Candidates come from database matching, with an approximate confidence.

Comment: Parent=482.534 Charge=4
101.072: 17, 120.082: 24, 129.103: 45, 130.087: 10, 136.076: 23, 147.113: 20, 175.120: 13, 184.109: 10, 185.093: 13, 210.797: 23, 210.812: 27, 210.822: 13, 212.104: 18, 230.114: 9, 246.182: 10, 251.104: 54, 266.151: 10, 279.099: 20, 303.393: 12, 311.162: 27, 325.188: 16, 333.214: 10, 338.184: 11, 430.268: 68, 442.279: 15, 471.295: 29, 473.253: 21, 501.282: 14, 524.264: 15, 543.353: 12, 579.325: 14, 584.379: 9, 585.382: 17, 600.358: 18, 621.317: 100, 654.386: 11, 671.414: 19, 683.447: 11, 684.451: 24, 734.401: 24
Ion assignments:
m/z 101.07: imm Q
m/z 129.10: y1-H2O+
m/z 130.09: y1-NH3+
m/z 147.11: y1+
m/z 246.18: y2+
m/z 333.21: y3+
m/z 430.27: y4+
m/z 501.28: b4+
m/z 543.35: y5+
m/z 579.33: b10++
m/z 600.36: b5+
m/z 654.39: y6-NH3+
m/z 671.41: y6+
Interpretation: KVC(cam)LVTDKNVVQLPSVK - secure
Molecular formula: C85H151N23O25S
Theoretical neutral mass: 1926.0972 Da
Share of listed intensity explained: 31%
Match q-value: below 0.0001
Observed mass: 1926.107 Da
Order not shown by the fragments: K1-L4, T6-V10

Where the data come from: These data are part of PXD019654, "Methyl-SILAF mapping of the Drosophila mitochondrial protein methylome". The specimen is from Drosophila melanogaster. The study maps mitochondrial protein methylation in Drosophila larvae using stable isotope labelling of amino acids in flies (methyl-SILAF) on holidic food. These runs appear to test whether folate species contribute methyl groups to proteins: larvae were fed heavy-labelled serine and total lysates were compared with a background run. The proteins had been digested by trypsin. Precursors were fragmented using HCD.